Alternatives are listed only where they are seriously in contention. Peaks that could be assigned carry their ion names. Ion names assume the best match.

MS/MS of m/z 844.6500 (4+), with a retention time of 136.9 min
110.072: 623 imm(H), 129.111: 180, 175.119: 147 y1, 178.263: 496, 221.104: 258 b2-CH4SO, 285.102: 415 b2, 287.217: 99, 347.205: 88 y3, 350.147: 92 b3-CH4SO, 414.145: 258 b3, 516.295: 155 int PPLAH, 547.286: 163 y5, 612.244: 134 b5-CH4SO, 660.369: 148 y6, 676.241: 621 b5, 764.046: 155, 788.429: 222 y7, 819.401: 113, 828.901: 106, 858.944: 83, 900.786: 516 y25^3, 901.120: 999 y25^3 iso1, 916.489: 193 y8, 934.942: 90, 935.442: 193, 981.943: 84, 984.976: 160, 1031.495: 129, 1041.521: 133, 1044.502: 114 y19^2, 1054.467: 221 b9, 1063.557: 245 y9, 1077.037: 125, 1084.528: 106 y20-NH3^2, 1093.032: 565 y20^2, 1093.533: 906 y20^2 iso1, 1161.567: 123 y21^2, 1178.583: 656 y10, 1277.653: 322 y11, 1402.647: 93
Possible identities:
* M[+15.9949]HEFDPPLAHPGEADLTSHVDFQQLAETAR	0.99
Mods: oxidation on M1; Error: +2.5 ppm; Intensity explained: 79%; Species: Rhizobium etli; Neutral mass: 3374.571 Da

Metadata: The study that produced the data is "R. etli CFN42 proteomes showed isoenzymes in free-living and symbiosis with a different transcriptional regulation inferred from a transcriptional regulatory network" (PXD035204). The sample was taken from Rhizobium etli CFN 42. The sample: strain: CFN42; material: free-living cells; setting: free-living culture; time: 6 h growth; medium: minimal medium with ammonium chloride and succinate. Protease used: trypsin. How were the spectra acquired? On LTQ, using HCD.